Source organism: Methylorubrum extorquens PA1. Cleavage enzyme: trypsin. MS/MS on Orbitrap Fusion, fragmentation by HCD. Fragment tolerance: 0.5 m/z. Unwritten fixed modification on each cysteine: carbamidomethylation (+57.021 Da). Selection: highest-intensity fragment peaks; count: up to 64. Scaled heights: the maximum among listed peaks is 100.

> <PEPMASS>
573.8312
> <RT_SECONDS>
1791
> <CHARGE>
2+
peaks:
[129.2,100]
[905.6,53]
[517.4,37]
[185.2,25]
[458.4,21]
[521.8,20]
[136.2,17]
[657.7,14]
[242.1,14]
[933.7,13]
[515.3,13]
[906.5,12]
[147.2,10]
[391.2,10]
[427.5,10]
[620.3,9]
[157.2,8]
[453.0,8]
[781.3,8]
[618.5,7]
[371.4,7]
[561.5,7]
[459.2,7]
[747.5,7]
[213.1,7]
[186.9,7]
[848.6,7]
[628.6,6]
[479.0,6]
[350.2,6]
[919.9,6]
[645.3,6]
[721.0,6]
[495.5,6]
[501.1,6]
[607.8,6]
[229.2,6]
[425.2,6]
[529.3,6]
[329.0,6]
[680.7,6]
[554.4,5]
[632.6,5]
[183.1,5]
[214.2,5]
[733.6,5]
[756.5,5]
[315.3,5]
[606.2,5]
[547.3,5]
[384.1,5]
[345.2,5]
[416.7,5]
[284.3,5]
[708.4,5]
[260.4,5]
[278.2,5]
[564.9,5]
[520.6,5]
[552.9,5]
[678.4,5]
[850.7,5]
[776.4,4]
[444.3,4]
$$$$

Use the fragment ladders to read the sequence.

The 2+ precursor ion, m/z 573.8312, has neutral mass 1145.648 Da.

y ions, from the C-terminus, starting at water plus a proton (19.018):
y1 147.2: +128.2 = K/Q
y2 278.2: +131.0 = M
y3 391.2: +113.0 = L/I
y5 561.5: +170.3 = a gap (could be A + V, or G + L/I, in either order)
y? 747.5: +186.0 = a gap (could be W, or A + D, or E + G, or S + V, in either order)
y? 848.6: +101.1 = T
y? 905.6: +57.0 = G
Mass difference, last y ion to MH+: 241.1 = a gap (could be K/Q + L/I, in either order)

Start at 1.007 (a proton) and follow the b series from the N-terminus:
b2 242.1: +241.1 = a gap (could be K/Q + L/I, in either order)
b? 515.3: +273.2 = a gap (could be C(+57.02) + L/I, or S + W, in either order)
b? 657.7: +142.4 = tentatively A + A
b? 756.5: +98.8 = V
Subtracting water and the last b ion from MH+: 372.1 = tentatively W + W

b 515.3 plus y 747.5 differs from the neutral mass plus two protons by 115.1 = D
b 515.3 plus y 561.5 differs from the neutral mass plus two protons by 70.9 = A
b 657.7 plus y 561.5 differs from the neutral mass plus two protons by 71.5 = A

So far the sequence reads {241.1}GTDAAVLM(K/Q), with masses in place of the unread parts. Read L as L or I.

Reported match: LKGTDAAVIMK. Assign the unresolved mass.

- LK: calculated 241.179, observed 241.1
Peptide mass: 1145.648 Da (calculated).

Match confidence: high, 99%
Matched peaks: 147.2 y1, 278.2 y2, 391.2 y3, 561.5 y5, 747.5 y7, 848.6 y8, 905.6 y9, 517.4 y10^2, 242.1 b2, 515.3 b5, 657.7 b7, 756.5 b8, 129.2 y1-18, 906.5 y9 isotope